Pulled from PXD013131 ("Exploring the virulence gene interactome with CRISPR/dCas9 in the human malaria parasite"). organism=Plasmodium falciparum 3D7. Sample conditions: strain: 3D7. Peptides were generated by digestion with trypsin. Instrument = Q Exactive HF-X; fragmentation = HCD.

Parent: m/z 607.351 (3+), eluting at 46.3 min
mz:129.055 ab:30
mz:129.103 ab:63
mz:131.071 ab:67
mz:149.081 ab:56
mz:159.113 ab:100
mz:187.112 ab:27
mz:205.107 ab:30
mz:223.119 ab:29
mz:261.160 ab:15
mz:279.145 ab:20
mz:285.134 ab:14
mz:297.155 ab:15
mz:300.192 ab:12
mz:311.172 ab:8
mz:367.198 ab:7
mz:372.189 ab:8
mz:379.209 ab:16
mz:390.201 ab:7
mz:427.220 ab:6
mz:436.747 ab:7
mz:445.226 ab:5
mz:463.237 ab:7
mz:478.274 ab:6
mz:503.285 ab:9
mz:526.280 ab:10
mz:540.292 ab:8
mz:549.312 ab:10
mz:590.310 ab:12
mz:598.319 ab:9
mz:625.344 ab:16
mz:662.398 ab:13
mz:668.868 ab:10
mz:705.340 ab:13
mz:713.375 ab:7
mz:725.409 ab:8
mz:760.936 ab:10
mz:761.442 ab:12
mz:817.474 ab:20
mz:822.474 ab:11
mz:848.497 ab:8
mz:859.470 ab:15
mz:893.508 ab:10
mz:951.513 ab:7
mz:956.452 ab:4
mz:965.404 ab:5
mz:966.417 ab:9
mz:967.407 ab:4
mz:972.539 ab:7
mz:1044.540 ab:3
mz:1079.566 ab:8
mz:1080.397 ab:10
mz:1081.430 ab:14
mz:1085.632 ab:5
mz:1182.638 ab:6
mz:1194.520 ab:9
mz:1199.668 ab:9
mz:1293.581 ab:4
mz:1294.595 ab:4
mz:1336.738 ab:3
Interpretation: SVIALHNLINNKIENK
Confidence: 0.99
Monoisotopic mass: 1819.0316 Da | Bonds covered: 11 of 15 | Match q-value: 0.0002 | Source protein: 26S proteasome regulatory subunit RPN8, putative (PF3D7_0912900, Q8I323) | Protein's organism: Plasmodium falciparum | Neutral mass: 1819.031 Da | Residues whose order the peaks leave open: S1-V2, N10-K12, N15-K16
Fragment annotation:
  129.103 y1-H2O
  159.113 a2
  261.160 y2
  300.192 b3
  372.189 y3-H2O
  390.201 y3
  478.274 int LHNL
  503.285 y4
  668.868 y11 2+
  725.409 y12 2+
  760.936 y13 2+
  761.442 y13 2+ isotope
  817.474 y14 2+
  848.497 b8
  859.470 y7
  972.539 y8
  1085.632 y9
  1182.638 y10-NH3
  1199.668 y10
  1336.738 y11